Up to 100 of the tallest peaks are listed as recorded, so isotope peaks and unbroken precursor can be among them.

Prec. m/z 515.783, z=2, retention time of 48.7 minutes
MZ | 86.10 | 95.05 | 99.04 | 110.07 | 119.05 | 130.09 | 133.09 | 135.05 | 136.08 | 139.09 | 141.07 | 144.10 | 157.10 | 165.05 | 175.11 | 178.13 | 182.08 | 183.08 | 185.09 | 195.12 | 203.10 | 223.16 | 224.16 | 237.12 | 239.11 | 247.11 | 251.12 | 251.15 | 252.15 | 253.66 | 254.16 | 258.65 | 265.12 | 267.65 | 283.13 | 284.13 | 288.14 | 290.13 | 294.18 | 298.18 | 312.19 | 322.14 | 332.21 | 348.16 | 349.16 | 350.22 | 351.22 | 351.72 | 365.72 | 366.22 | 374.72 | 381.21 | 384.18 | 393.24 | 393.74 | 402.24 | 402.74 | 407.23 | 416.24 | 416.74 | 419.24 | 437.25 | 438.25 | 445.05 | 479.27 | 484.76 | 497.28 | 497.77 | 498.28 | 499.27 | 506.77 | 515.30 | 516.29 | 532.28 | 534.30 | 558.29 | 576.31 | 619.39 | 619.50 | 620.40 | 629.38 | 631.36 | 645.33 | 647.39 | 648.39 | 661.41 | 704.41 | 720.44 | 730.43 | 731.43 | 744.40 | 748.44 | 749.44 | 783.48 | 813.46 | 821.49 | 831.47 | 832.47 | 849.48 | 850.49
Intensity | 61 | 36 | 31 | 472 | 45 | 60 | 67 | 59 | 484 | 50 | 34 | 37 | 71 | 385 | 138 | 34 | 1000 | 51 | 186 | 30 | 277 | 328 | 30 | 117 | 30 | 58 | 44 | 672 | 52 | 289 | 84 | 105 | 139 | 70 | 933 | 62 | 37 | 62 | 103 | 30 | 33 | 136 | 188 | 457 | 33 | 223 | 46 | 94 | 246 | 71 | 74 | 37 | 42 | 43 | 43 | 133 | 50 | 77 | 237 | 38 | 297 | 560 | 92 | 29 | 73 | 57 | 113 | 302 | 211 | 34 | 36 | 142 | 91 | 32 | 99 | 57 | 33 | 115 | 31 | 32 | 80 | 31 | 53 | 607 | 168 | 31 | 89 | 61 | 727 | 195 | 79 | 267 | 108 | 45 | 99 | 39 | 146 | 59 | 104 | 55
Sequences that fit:
1) HLVSPLTTY - 0.99
PTMs: none
Chemical formula: C48H75N11O14
Bond coverage: 7 of 8
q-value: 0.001
Protein match: Lipid scramblase CLPTM1L (CLPTM1L, Q96KA5)
Location: 125-133
Protein's organism: Homo sapiens
Observed mass: 1029.551 Da
Peak annotations: 86.10 imm L/I, 110.07 imm H, 136.08 imm Y, 157.10 int SP-28, 175.11 int TT-28, 182.08 y_1, 183.08 y_1 isotope, 185.09 int SP, 203.10 int TT, 223.16 a_2, 224.16 a_2 isotope, 251.15 b_2, 252.15 b_2 isotope, 258.65 b_5-18^2, 265.12 y_2-18, 267.65 b_5^2, 283.13 y_2, 284.13 y_2 isotope, 294.18 int PLT-18, 298.18 int SPL, 312.19 int PLT, 332.21 b_3-18, 350.22 b_3, 351.22 b_3 isotope, 365.72 b_7-18^2, 366.22 b_7-18^2 isotope, 374.72 b_7^2, 384.18 y_3, 416.24 b_8-18^2, 416.74 b_8-18^2 isotope, 419.24 b_4-18, 437.25 b_4, 438.25 b_4 isotope, 506.77 prec-18^2, 534.30 b_5, 576.31 y_5-18, 619.39 a_6, 620.40 a_6 isotope, 629.38 b_6-18, 647.39 b_6, 648.39 b_6 isotope, 720.44 a_7, 730.43 b_7-18, 731.43 b_7-18 isotope, 748.44 b_7, 749.44 b_7 isotope, 821.49 a_8, 831.47 b_8-18, 832.47 b_8-18 isotope, 849.48 b_8, 850.49 b_8 isotope

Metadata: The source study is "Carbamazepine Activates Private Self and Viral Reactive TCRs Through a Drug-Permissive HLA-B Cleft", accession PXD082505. The sample material stems from Homo sapiens. The study asks whether carbamazepine changes the HLA class I peptide repertoire of risk and non-risk HLA-B alleles, as part of explaining allele- and T-cell receptor-dependent carbamazepine hypersensitivity. Monoallelic 721.221 cells expressing HLA-B*15:02, HLA-B*57:01, HLA-B*58:01 or a B*58:01 T45M/E46A mutant were cultured without drug, with carbamazepine or with abacavir. Their HLA-bound peptides were profiled by immunopeptidomics (MAPPs). Sample conditions: strain: 721.221 B-lymphoblastoid cell line (monoallelic HLA); material: cells; genotype: HLA-B*15:02; treatment: no drug; extract: HLA class I-bound peptides (W6/32 immunoprecipitation, acid elution). These are peptides measured without any protease digest. The instrument in this experiment was Orbitrap Fusion; ions were fragmented by HCD.